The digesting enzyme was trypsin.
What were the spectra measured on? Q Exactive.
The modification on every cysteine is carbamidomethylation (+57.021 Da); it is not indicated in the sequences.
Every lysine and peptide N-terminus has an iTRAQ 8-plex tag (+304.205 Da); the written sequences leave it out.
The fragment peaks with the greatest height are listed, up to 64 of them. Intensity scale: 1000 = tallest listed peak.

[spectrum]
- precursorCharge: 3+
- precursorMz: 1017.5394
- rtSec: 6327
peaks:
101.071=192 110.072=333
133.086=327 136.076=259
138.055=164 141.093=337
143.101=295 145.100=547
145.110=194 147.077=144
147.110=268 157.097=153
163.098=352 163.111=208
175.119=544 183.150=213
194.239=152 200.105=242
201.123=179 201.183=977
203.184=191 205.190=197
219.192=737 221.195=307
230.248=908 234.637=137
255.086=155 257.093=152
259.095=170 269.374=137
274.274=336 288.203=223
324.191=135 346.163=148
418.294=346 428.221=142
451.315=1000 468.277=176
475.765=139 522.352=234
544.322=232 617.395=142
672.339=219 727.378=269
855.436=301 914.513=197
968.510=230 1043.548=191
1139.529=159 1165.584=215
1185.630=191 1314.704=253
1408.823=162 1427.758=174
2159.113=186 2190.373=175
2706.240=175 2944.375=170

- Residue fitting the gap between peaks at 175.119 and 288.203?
  Peak-to-peak difference 113.084; matches leucine or isoleucine (L/I), residue mass 113.084.

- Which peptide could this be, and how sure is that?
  {"YCVQLSQIQAQISALEEQLQQIR": "very high, 99%"}

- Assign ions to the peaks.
  - 101.071: imm. Q
- 136.076: imm. Y
- 175.119: y1
- 288.203: y2
- 468.277: b1
- 544.322: y4
- 727.378: b3
- 855.436: b4
- 914.513: y7
- 968.510: b5
- 1043.548: y8
- 1314.704: y11

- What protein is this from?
  Keratin, type I cytoskeletal 10 (KRT10, P13645), residues 400 to 422.

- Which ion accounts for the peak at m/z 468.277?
  m/z 468.277 is b1: the first residue (Y), charge 1+.

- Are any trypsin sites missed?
  Zero missed sites.